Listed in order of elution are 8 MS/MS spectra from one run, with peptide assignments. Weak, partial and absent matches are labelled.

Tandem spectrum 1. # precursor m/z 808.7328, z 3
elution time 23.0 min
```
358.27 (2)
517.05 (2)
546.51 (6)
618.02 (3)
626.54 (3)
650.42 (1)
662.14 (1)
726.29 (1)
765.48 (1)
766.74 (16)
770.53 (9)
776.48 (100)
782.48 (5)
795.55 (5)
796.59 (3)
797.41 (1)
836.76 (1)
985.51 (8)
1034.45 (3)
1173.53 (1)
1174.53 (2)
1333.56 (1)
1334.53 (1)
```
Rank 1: (+229.16)-QPTVAS(+79.97)PAESDEENRQK(+229.16)
ID confidence: 85%
Theoretical neutral mass: 2423.1735 Da | Mass error: +1.2 ppm | Measured neutral mass: 2423.177 Da | Residues the ladder does not order: P2-S6, P7-D11, E12-K17
Peak labels:
- y6²⁺, 517.05
- y11²⁺, 766.74
- prec-H3PO4³⁺, 776.48
- b6-H3PO4, 795.55
- b6-H3PO4 iso1, 796.59
- y16²⁺, 1034.45

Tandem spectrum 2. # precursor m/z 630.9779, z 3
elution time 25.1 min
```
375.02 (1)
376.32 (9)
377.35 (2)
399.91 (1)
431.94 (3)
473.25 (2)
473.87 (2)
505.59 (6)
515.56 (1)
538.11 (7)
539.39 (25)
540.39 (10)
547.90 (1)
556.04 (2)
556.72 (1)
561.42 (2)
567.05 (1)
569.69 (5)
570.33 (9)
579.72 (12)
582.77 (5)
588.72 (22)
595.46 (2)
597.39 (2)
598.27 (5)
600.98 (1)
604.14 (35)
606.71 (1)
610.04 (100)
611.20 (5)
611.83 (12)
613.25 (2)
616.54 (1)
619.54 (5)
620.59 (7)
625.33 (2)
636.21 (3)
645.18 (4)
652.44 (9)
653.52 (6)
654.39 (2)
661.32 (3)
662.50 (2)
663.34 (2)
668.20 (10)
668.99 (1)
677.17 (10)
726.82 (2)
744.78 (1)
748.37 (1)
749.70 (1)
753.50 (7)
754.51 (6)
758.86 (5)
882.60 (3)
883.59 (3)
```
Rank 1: (+229.16)-M(+31.99)MHSNM(+15.99)ETLYK(+229.16)
ID confidence: 75%
Lower-ranked matches: (+229.16)-MM(+31.99)HSNM(+15.99)ETLYK(+229.16), 15%
Same sequence; the site is what is uncertain.
Measured neutral mass: 1889.912 Da
Peak labels (best match):
- y1, 376.32
- b5²⁺, 431.94
- y2, 539.39
- y2 iso1, 540.39
- y3, 652.44
- b3, 661.32
- b9-H2O²⁺ or b9-NH3²⁺, 668.20
- b9²⁺, 677.17
- y4, 753.50
- y5, 882.60

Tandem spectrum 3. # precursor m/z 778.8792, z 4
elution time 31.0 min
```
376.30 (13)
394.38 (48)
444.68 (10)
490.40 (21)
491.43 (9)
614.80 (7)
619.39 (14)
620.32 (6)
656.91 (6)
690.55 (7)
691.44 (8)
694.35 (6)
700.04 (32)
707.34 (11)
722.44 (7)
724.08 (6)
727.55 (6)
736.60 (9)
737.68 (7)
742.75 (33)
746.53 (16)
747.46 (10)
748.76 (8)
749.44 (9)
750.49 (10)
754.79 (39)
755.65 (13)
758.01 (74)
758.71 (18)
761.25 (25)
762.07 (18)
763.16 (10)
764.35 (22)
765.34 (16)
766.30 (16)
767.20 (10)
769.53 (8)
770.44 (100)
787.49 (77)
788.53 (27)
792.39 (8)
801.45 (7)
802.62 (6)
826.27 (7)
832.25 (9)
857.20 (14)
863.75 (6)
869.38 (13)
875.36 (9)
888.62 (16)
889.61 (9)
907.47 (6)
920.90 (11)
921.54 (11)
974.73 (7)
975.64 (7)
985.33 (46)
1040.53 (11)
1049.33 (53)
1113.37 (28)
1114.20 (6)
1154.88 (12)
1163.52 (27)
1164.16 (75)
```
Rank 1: (+229.16)-M(+31.99)QVDQEEPHVEEQQQQTPAENK(+229.16)
ID confidence: 85%
Theoretical neutral mass: 3111.4821 Da | Mass error: +1.8 ppm | Measured neutral mass: 3111.488 Da | Residues the ladder does not order: M1-E11
Peak labels:
- y1, 376.30
- y5²⁺, 394.38
- y2, 490.40
- y2 iso1, 491.43
- y3, 619.39
- y4, 690.55
- y5-H2O, 769.53
- y5-NH3, 770.44
- y5, 787.49
- y5 iso1, 788.53
- b11²⁺, 792.39
- b12²⁺, 857.20
- y6, 888.62
- y6 iso1, 889.61
- b13²⁺, 920.90
- b14²⁺, 985.33
- b15²⁺, 1049.33
- b16²⁺, 1113.37
- b17²⁺, 1163.52

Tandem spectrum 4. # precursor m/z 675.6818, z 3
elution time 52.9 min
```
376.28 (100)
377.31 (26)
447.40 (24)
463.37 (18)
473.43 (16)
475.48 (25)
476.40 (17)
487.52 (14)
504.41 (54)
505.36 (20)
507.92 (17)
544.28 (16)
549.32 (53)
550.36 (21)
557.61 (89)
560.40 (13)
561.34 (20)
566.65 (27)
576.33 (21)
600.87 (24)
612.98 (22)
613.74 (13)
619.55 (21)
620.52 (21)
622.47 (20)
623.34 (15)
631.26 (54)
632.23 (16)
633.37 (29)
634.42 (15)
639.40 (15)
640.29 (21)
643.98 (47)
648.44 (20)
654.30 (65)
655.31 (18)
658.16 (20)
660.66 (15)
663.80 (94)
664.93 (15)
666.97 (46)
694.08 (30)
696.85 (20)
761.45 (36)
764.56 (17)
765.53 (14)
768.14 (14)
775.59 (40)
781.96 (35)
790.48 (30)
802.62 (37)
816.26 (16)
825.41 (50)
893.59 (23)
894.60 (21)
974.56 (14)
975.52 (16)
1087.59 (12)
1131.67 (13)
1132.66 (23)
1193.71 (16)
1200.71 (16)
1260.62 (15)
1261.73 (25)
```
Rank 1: (+229.16)-VVEDEGSSVEMEQK(+229.16) at M+1
ID confidence: 75%
Measured neutral mass: 2024.024 Da (M+1 peak)
Peak labels:
- y1, 376.28
- y1 iso1, 377.31
- y5²⁺, 447.40
- b7²⁺, 473.43
- y2, 504.41
- y2 iso1, 505.36
- b9-H2O²⁺ or b3, 557.61
- b9²⁺, 566.65
- b10²⁺, 631.26
- y3, 633.37
- y3 iso1, 634.42
- y4, 764.56
- y5, 893.59
- y6-H2O, 974.56
- y6-NH3, 975.52
- b9, 1131.67
- b10, 1260.62

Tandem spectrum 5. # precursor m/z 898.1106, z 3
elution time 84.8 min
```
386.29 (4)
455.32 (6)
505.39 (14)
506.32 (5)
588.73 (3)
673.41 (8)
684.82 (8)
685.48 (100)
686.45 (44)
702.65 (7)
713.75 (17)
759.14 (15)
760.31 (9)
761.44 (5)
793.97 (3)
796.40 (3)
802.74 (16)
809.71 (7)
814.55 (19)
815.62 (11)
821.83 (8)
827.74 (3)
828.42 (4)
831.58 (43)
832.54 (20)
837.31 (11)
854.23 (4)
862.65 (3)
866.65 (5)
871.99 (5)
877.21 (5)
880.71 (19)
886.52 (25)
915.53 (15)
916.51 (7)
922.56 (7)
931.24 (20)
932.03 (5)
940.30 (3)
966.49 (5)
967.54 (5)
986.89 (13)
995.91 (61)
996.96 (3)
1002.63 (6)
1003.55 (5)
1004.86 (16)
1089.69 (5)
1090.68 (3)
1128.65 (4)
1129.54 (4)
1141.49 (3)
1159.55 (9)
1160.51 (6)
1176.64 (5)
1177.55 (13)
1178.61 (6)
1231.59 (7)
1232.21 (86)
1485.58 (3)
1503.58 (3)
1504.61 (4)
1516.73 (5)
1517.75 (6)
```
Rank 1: (+229.16)-FQPASAPAEDC(+57.02)ISSSTEPK(+229.16)PD
ID confidence: 99%
Theoretical neutral mass: 2691.3104 Da | Mass error: -0.1 ppm | Measured neutral mass: 2691.310 Da | Residues the ladder does not order: F1-Q2, P3-A4, S5-A6, P7-E9, D10-I12, P18-K19, P20-D21
Peak labels:
- b2, 505.39
- b2 iso1, 506.32
- b4, 673.41
- y4, 685.48
- y4 iso1, 686.45
- b12²⁺, 759.14
- b13²⁺, 802.74
- y5, 814.55
- y5 iso1, 815.62
- b6, 831.58
- b6 iso1, 832.54
- b15-H2O²⁺, 880.71
- y6, 915.53
- y6 iso1, 916.51
- y15-H2O²⁺, 922.56
- b16-H2O²⁺ or y15²⁺, 931.24
- b17-H2O²⁺, 995.91
- y7, 1002.63
- b17²⁺, 1004.86
- y8, 1089.69
- y8 iso1, 1090.68
- b9, 1128.65
- y9-NH3, 1159.55
- y9-NH3 iso1, 1160.51
- y9, 1176.64
- b19²⁺, 1231.59
- b12, 1516.73

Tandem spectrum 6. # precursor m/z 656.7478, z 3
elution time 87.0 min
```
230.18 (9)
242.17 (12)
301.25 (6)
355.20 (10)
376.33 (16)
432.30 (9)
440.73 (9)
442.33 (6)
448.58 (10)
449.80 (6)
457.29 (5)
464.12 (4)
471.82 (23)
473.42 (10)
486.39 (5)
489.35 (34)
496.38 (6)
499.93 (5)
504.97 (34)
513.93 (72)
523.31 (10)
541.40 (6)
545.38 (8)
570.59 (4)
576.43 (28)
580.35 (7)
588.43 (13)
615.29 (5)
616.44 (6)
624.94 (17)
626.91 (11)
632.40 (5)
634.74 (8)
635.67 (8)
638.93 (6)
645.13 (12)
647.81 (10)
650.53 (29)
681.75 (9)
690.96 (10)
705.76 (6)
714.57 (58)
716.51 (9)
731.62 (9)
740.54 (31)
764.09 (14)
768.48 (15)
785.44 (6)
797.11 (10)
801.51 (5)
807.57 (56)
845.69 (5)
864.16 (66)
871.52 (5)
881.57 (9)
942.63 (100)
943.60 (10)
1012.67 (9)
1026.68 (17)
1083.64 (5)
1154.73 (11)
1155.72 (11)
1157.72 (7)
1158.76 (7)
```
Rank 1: LQLSVQK(+229.16)PEQVIK(+229.16)
ID confidence: 99%
Theoretical neutral mass: 1967.2185 Da | Mass error: +1.6 ppm | Measured neutral mass: 1967.222 Da | Residues the ladder does not order: L1-Q2
Peak labels:
- b2, 242.17
- b3, 355.20
- y1, 376.33
- b4, 442.33
- y6²⁺, 471.82
- y2, 489.35
- b7-H2O²⁺, 504.97
- b7²⁺, 513.93
- b5-H2O, 523.31
- b5, 541.40
- y11³⁺, 576.43
- y3, 588.43
- b9²⁺, 626.91
- y7²⁺, 650.53
- b10²⁺, 690.96
- y8²⁺, 714.57
- y4, 716.51
- b11-H2O²⁺, 731.62
- b11²⁺, 740.54
- y9²⁺, 764.09
- b12²⁺, 797.11
- y10²⁺, 807.57
- y5, 845.69
- y11²⁺, 864.16
- y6, 942.63
- y6 iso1, 943.60
- b7, 1026.68

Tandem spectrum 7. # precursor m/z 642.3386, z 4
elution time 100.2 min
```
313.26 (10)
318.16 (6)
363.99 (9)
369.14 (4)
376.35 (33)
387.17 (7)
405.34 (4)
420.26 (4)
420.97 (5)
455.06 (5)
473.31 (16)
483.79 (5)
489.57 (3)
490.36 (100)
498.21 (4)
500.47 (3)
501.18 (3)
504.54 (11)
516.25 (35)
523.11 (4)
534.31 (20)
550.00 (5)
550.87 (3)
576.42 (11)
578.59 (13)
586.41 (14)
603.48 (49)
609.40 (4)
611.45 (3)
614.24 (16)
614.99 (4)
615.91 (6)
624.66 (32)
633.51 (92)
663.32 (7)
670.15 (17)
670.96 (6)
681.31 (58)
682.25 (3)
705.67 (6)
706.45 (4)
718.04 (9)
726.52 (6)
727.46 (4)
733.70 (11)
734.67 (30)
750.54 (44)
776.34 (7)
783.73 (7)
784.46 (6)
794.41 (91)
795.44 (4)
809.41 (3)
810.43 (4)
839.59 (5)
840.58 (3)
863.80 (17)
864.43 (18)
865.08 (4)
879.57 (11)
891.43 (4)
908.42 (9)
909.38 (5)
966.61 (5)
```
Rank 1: (+229.16)-TLPNAIC(+57.02)VGAGDK(+229.16)PMN(+0.98)EYR at M+1
ID confidence: 30%
Lower-ranked matches: (+229.16)-TLPN(+0.98)AIC(+57.02)VGAGDK(+229.16)PMNEYR at M+1, 5%
Measured neutral mass: 2565.325 Da (M+1 peak)
Peak labels (best match):
- b5²⁺, 363.99
- y11³⁺, 490.36
- y13³⁺, 576.42
- b9²⁺, 578.59
- y14³⁺ or b10²⁺, 614.24
- b11-H2O²⁺, 633.51
- b5, 726.52
- y11²⁺, 734.67
- y6, 810.43
- b6, 839.59
- b6 iso1, 840.58
- y13²⁺, 863.80

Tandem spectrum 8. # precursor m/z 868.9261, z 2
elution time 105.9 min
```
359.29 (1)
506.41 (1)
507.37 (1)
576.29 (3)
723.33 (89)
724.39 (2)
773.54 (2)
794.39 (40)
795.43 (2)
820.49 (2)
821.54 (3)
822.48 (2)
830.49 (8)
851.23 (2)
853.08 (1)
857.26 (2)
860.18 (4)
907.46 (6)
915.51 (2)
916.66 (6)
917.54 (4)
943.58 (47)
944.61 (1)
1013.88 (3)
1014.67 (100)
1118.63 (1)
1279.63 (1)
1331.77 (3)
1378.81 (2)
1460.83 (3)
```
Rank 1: (+229.16)-EVSDGIIAPGYEEE
ID confidence: 99%
Theoretical neutral mass: 1735.8355 Da | Mass error: +1.2 ppm | Measured neutral mass: 1735.838 Da | Residues the ladder does not order: V2-I6, P9-Y11
Peak labels:
- b1, 359.29
- y6, 723.33
- y6 iso1, 724.39
- y7, 794.39
- y7 iso1, 795.43
- b6, 830.49
- prec-H2O²⁺, 860.18
- y8, 907.46
- a7, 915.51
- b7, 943.58
- b7 iso1, 944.61
- b8, 1014.67
- b11, 1331.77
- b12, 1460.83

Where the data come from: Species of origin: Homo sapiens. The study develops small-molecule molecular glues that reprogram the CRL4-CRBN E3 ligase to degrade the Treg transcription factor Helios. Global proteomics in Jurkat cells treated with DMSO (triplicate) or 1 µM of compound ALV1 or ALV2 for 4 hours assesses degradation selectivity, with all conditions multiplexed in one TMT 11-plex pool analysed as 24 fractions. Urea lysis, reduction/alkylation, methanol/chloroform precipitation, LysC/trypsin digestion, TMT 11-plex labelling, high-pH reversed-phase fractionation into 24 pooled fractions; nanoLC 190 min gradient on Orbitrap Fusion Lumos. The peptides result from digestion with trypsin. Acquisition details: instrument Orbitrap Fusion Lumos, fragmentation CID. MS2 resolution: low (0.5 m/z tolerance).